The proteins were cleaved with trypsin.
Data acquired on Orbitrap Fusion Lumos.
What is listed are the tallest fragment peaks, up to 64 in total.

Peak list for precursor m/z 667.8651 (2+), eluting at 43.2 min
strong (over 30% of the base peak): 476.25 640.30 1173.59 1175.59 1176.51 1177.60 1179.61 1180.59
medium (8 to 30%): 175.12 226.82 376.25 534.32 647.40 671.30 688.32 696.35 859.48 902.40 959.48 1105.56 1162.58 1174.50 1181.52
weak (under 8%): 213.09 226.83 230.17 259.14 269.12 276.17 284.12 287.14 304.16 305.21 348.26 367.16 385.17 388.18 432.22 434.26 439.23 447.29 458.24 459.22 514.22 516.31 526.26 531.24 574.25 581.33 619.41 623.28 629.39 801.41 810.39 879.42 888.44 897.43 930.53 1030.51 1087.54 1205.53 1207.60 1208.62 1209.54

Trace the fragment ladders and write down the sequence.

Precursor m/z 667.8651 at 2+ works out to 1333.716 Da neutral mass.

Stepping through the y ions from the C-terminus, beginning from water plus a proton (19.018):
y1 175.12: +156.10 = R
y2 304.16: +129.04 = E
y4 476.25: +172.09 = a gap that may be A + T (this step gives no order)
y6 688.32: +212.07 = a gap that may be D + P (this step gives no order)
y7 801.41: +113.09 = L/I
y8 888.44: +87.03 = S
y9 959.48: +71.04 = A
Remaining mass between the last y ion and MH+: 375.24 = A with the terminal +304.21

Reading the b ions from the N-terminus, with a proton (1.007) as the start:
b1 376.25: +375.24 = A with the terminal +304.21
b2 447.29: +71.04 = A
b3 534.32: +87.03 = S
b4 647.40: +113.08 = L/I
b6 859.48: +212.08 = a gap that may be D + P (this step gives no order)
b7 930.53: +71.05 = A
Gap between the last b ion and the whole peptide (MH+, less water): 386.18 = an open gap

The complement of y 304.16 lies 101.04 from b 930.53: T

Sequence with mass gaps: (tmtpro)-AASL[212.08 Da]ATER. Mass does not tell L from I, so L stands for either.

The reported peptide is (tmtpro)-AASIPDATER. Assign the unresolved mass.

212.08: PD, 212.080 by calculation
Whole peptide: calculated 1333.716 Da, measured 1333.716.

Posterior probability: 99%
Matched peaks:
175.12: y_1 +R
304.16: y_2 +E
476.25: y_4 +AT
688.32: y_6 +PD
801.41: y_7 +I
888.44: y_8 +S
959.48: y_9 +A
376.25: b_1 +(tmtpro)-A
447.29: b_2 +A
534.32: b_3 +S
647.40: b_4 +I
859.48: b_6 +PD
930.53: b_7 +A
287.14: y_2-NH3
388.18: y_3-NH3
458.24: y_4-H2O
459.22: y_4-NH3
574.25: y_5-NH3
671.30: y_6-NH3
516.31: b_3-H2O
629.39: b_4-H2O
348.26: a_1
619.41: a_4
284.12: int. PDA
385.17: int. PDAT
514.22: int. PDATE
305.21: intact tag
Another precursor seems to contribute: (tmtpro)-EFDNSYTR (2+, m/z 668.33): y_2 276.17, y_3 439.23, y_4 526.26, b_2 581.33, y_5 640.30, b_3 696.35, b_4 810.39, b_5 897.43, y_7 902.40